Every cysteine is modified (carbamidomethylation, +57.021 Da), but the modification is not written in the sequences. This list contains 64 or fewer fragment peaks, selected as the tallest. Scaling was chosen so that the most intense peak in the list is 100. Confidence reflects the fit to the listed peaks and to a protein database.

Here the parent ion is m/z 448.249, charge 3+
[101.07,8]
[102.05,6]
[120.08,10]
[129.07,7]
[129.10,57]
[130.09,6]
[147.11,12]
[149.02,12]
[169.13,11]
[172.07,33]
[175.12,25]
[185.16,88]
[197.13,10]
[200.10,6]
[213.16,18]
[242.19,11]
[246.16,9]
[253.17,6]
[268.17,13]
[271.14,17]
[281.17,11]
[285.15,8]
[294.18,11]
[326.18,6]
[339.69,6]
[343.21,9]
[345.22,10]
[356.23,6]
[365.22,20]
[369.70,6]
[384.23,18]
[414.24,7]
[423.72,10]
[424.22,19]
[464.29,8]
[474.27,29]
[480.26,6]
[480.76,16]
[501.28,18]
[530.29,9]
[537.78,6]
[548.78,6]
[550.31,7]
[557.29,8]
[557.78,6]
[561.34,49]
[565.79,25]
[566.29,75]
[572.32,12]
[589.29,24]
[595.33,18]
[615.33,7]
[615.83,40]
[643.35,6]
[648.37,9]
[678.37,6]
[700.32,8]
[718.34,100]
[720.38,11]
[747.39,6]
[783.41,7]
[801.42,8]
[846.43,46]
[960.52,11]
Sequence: LVGNLKEDEVAR (99%)
Formula: C57H99N17O20; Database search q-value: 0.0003; Source protein: Valine--tRNA ligase, mitochondrial (SMACR_05409, A0A8S8ZMW2); Protein positions: 713-724; Specificity: one end was not made by the enzyme; Order not shown by the fragments: G3-N4
Assigned peaks: y1 175.12; y2 246.16; y3 345.22; y4 474.27; y5 589.29; y6 718.34; y7 846.43; y7(2+) 423.72; y8(2+) 480.26; y10(2+) 565.79; y11(2+) 615.33; b2 213.16; y6-H2O 700.32; y10-NH3(2+) 557.29; a2 185.16; a3 242.19; VGN internal 271.14; GNL internal 285.15; imm. E 102.05

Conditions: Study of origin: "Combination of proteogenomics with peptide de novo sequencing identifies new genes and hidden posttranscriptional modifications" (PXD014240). This sample is of Sordaria macrospora origin. The sample: strain: R19027 (wild type); genotype: wild type; genome: PRJNA391581; material: mycelium; time: 7 days; medium: BMM liquid medium; method: trypsin digestion, pH 8. Enzymatic digestion was performed using trypsin.